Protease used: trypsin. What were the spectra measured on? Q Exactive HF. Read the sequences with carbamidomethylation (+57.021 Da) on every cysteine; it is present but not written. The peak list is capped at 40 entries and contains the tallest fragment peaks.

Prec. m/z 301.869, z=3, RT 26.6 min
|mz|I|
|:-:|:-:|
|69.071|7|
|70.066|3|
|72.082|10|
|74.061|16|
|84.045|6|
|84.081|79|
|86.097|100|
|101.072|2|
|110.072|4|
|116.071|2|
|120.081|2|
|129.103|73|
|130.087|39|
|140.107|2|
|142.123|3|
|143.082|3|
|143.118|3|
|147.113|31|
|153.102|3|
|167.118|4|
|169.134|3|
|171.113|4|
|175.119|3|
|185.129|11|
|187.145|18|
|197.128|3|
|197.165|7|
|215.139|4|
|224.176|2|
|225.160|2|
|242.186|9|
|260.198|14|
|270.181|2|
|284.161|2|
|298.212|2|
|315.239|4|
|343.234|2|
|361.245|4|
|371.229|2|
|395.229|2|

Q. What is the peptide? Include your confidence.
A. LKITSTIK
Confidence: 90%
Could also be: none

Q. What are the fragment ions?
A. 86.097 = Imm-L/I; 84.081 = Imm-K-NH3; 129.103 = y1-H2O+; 130.087 = y1-NH3+; 147.113 = y1+; 187.145 = internal IT-CO; 74.061 = y1++; 260.198 = y2+; 242.186 = b2+; 361.245 = y3+; 215.139 = internal IT; 197.128 = internal IT-H2O; 169.134 = b3-H2O++; 224.176 = b2-H2O+; 225.160 = b2-NH3+; 343.234 = y3-H2O+

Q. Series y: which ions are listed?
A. y1, y2 and y3.